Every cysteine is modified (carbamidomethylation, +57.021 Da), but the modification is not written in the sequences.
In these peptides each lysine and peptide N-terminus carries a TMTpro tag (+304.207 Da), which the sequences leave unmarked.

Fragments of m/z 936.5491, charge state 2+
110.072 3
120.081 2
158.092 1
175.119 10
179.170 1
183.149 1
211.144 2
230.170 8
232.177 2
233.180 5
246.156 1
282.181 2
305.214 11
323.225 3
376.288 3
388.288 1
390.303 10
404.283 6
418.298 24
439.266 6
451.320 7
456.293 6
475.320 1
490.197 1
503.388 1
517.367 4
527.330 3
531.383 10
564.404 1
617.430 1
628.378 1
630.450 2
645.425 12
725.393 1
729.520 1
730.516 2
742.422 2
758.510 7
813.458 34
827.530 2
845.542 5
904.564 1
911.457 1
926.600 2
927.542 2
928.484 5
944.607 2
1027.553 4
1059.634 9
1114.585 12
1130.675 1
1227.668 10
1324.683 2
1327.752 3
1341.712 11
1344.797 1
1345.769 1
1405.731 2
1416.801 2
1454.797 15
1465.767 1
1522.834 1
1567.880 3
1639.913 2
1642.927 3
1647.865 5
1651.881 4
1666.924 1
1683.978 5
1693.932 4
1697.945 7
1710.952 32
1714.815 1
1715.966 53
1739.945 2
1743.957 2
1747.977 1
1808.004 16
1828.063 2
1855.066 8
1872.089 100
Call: LLNLSVDANTAPLAR
Estimated confidence: almost certain
Runners-up: none
Formula: C76[13C]7H143N21[15N]2O25; Theoretical neutral mass: 1871.0801 Da; Mass error: +1.9 ppm; Share of listed intensity explained: 62%; Backbone bonds with an ion: 13 of 14; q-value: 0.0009; Protein match: Alpha-2-macroglobulin-like (LOC103050261, A0A9F5JDR1); Organism: Python bivittatus; Precursor neutral mass: 1871.084 Da; Specificity: one end was not made by the enzyme; Order not fixed by the main ion series: P12-L13
Assigned peaks: 158.092 y1-NH3; 175.119 y1; 183.149 internal-PL-CO; 211.144 internal-PL; 246.156 y2; 282.181 internal-APL; 305.214 intact tag; 390.303 a1; 418.298 b1; 439.266 y4-NH3; 456.293 y4; 503.388 a2; 527.330 y5; 531.383 b2; 617.430 a3; 628.378 y6; 645.425 b3; 725.393 y7-NH3; 730.516 a4; 742.422 y7; 758.510 b4; 813.458 y8; 827.530 b5-H2O; 845.542 b5; 911.457 y9-NH3; 926.600 b6-H2O; 927.542 prec-H2O 2+; 928.484 y9; 944.607 b6; 1027.553 y10; 1059.634 b7; 1114.585 y11; 1130.675 b8; 1227.668 y12; 1324.683 y13-NH3; 1327.752 b10-H2O; 1341.712 y13; 1345.769 b10; 1416.801 b11; 1454.797 y14; 1872.089 prec

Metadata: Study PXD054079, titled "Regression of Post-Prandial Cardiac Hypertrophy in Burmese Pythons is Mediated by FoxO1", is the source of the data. The sample under study is from Python bivittatus. The sample: material: heart ventricle tissue; mixed: pooled feeding timepoints (TMT multiplex). Protease used: trypsin. Note that the instrument was Q Exactive HF-X. Note that fragments of known charge are reported as if singly charged.